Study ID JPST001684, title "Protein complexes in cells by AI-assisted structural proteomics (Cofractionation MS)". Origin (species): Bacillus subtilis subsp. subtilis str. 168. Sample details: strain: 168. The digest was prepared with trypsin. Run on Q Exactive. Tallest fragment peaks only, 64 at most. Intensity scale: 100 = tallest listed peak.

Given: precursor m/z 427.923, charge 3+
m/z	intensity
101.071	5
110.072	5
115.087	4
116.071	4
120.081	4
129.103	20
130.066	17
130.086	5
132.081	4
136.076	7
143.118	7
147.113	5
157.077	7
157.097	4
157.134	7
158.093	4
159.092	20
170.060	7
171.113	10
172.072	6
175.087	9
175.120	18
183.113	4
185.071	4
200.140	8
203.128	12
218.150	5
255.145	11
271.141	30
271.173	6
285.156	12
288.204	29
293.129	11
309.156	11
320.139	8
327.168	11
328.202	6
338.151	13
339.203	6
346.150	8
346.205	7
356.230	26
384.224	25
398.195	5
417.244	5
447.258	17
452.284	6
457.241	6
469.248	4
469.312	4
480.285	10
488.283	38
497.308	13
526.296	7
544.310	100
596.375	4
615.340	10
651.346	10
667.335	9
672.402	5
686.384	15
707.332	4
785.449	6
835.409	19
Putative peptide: VGNIIVAAPTQAK
Assignment confidence: very high
Alternatives: none found
Modified residues: none
Calculated mass: 1280.7452 Da
Matched intensity: 50%
Bond coverage: 11 of 12
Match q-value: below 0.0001
Taxon: Bacillus subtilis
Residues the ladder does not order: V1-G2
Annotation: 544.310 is y5; 271.141 is b3; 356.230 is a4; 384.224 is b4; 129.103 is a2; 447.258 is y4; 686.384 is y7; 497.308 is b5; 285.156 is internal-GNI; 327.168 is internal-PTQ; 309.156 is internal-PTQ-H2O; 480.285 is b5-NH3; 615.340 is y6; 200.140 is y2-H2O; 346.205 is y3; 526.296 is y5-H2O; 339.203 is internal-VAAP; 785.449 is y8; 218.150 is y2; 130.086 is y1-NH3; 147.113 is y1; 101.071 is Q immonium; 596.375 is b6; 469.312 is a5; 157.097 is b2